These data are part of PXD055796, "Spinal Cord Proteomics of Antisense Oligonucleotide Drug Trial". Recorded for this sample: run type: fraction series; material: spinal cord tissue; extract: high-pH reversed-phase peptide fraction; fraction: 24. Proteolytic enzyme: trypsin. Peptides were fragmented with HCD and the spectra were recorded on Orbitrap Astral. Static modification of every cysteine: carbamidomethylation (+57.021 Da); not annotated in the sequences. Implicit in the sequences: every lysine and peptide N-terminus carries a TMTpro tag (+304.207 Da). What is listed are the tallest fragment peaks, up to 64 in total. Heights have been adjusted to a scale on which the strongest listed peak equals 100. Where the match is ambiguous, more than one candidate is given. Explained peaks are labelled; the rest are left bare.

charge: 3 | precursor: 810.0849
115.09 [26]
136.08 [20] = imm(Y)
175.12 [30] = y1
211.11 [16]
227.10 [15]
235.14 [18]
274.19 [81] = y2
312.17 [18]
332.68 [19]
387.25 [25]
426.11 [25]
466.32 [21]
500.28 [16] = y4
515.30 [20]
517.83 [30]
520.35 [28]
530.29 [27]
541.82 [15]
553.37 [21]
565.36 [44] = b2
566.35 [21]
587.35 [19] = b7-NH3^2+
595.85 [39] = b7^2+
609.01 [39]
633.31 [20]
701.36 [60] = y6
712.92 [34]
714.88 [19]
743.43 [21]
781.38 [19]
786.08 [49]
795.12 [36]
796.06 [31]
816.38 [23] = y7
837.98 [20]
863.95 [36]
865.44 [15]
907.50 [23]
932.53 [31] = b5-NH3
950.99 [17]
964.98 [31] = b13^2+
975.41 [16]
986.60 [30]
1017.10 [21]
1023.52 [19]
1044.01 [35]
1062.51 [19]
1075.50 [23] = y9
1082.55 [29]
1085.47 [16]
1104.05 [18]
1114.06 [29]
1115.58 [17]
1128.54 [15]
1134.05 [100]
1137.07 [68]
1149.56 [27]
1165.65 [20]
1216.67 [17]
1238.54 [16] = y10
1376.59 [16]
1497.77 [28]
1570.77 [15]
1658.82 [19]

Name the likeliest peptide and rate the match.
FLRPMLQYVCDNSPEVR - 0.99